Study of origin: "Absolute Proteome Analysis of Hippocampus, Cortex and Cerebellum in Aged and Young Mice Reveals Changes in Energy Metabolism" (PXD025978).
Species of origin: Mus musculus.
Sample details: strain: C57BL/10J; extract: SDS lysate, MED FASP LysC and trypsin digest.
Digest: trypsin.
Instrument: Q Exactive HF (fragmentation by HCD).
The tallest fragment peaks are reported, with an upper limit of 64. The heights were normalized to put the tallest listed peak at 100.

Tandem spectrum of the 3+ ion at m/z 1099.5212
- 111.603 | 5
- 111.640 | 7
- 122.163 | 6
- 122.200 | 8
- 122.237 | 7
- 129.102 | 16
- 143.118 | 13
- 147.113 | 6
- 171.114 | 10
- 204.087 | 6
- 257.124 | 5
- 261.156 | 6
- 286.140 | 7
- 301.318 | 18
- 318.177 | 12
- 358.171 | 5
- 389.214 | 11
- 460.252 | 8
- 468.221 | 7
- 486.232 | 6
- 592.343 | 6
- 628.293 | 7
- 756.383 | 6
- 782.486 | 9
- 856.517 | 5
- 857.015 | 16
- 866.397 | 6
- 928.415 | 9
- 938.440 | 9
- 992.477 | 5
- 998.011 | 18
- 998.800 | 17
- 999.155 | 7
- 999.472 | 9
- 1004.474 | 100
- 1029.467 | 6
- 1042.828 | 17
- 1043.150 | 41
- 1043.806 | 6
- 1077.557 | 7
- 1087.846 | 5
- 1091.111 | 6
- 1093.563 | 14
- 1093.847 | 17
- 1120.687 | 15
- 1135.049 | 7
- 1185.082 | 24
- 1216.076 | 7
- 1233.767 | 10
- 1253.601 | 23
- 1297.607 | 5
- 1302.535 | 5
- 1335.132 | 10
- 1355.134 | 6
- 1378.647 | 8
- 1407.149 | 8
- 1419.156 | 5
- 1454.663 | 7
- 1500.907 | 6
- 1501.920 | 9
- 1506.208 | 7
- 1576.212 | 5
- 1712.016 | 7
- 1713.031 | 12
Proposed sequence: GIDPTGSYHGDSDLQLERINVYYNEAAGNK
Assignment confidence: high, 99%
Theoretical neutral mass: 3295.5382 Da; Matched intensity: 52%; Bond coverage: 17 of 29; From protein: Tubulin beta-2A chain (Tubb2a, Q7TMM9); Measured neutral mass: 3295.542 Da; Order not shown by the fragments: G1-I2, P4-T5, G10-D13, L14-E17, R18-V21, N24-E25
Annotated peaks: {"129.102": "y1-H2O", "143.118": "a2", "147.113": "y1", "171.114": "b2", "261.156": "y2", "286.140": "b3", "318.177": "y3", "389.214": "y4", "460.252": "y5", "628.293": "b7", "756.383": "y13^2+", "866.397": "y8", "928.415": "b9", "998.011": "y17^2+", "1004.474": "y27^3+", "1029.467": "y9", "1093.847": "p-NH3^3+", "1185.082": "y21^2+", "1216.076": "b22^2+", "1253.601": "y22^2+", "1297.607": "b23^2+", "1302.535": "b13", "1335.132": "y23^2+", "1378.647": "y24^2+", "1407.149": "y25^2+", "1419.156": "b25^2+", "1454.663": "b26^2+", "1506.208": "y27^2+"}